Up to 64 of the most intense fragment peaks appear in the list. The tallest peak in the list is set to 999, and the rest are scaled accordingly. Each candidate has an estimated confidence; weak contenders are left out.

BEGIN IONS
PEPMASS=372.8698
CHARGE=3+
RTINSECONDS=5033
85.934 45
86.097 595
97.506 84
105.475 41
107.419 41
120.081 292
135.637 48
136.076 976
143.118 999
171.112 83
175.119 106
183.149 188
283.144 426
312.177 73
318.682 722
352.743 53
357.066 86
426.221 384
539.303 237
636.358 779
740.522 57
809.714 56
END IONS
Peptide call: GLYFPINHR - 99%
Modified residues: none
Elemental formula: C53H77N15O12
Mass error: -0.0 ppm
Backbone bonds with an ion: 6 of 8
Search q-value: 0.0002
Assigned peaks:
175.119  y1
312.177  y2
426.221  y3
539.303  y4
636.358  y5
318.682  y5(2+)
171.112  b2
143.118  a2
86.097  imm(L/I)
120.081  imm(F)
136.076  imm(Y)

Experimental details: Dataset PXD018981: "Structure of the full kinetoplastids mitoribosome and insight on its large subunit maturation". The study's record names Leishmania tarentolae and Trypanosoma cruzi cruzi. Proteins precipitated in cold ammonium acetate/methanol, digested with trypsin, analysed by nanoLC-MS/MS on a Q Exactive Plus with EASY-nanoLC 1000, label-free. For digestion, trypsin was used.